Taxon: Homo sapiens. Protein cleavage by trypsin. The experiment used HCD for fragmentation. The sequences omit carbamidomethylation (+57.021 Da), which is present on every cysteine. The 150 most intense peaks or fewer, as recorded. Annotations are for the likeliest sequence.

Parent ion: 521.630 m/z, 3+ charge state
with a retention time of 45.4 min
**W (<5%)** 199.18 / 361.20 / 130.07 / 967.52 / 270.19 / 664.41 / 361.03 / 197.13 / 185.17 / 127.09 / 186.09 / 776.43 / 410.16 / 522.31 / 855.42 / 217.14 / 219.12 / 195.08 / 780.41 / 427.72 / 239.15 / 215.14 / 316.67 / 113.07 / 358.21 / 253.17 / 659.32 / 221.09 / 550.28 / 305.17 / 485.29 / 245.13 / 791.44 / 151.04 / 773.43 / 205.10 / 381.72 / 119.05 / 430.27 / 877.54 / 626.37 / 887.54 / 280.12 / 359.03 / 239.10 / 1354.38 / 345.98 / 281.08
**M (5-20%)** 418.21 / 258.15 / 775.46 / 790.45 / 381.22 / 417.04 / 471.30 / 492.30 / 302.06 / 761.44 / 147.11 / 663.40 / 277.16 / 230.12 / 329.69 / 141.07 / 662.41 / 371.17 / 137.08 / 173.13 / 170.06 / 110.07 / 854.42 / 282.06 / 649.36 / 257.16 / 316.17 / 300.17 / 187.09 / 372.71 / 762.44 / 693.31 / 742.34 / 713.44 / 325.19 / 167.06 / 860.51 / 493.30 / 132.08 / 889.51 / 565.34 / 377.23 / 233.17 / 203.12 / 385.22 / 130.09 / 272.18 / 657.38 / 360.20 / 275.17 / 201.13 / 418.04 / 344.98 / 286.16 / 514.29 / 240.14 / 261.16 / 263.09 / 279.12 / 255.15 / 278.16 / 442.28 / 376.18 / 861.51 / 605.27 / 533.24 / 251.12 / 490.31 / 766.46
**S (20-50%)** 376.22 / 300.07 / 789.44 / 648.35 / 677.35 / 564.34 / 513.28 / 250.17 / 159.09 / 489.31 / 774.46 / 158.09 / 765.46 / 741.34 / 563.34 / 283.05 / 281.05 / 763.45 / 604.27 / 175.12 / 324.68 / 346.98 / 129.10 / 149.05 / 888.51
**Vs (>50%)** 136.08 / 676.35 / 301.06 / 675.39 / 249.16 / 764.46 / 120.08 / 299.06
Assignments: 147.11 = y1, 275.17 = y2, 376.22 = y3, 489.31 = y4, 675.39 = y5, 774.46 = y6, 887.54 = y7, 270.19 = b2, 385.22 = b3, 513.28 = b4, 676.35 = b5, 789.44 = b6, 888.51 = b7, 129.10 = y1-H2O, 130.09 = y1-NH3, 257.16 = y2-H2O, 258.15 = y2-NH3, 358.21 = y3-H2O, 471.30 = y4-H2O, 657.38 = y5-H2O, 329.69 = y5-NH3^2+, 253.17 = b2-NH3, 127.09 = b2-NH3^2+, 659.32 = b5-NH3, 485.29 = a4, 648.35 = a5, 761.44 = a6, 860.51 = a7, 136.08 = Imm-Y, 159.09 = Imm-W, 137.08 = Imm-Y isotope, 377.23 = y3 isotope, 490.31 = y4 isotope, 514.29 = b4 isotope, 649.36 = a5 isotope, 677.35 = b5 isotope, 762.44 = a6 isotope, 775.46 = y6 isotope, 790.45 = b6 isotope, 889.51 = b7 isotope
Peptide: IRDQYLVWLTQK (confidence 99%)
Elemental formula: C73H115N19O19
Theoretical neutral mass: 1561.8617 Da
From protein: Phosphatidylinositol 3-kinase regulatory subunit beta (PIK3R2, O00459)
Precursor neutral mass: 1561.868 Da
Residues the ladder does not order: I1-R2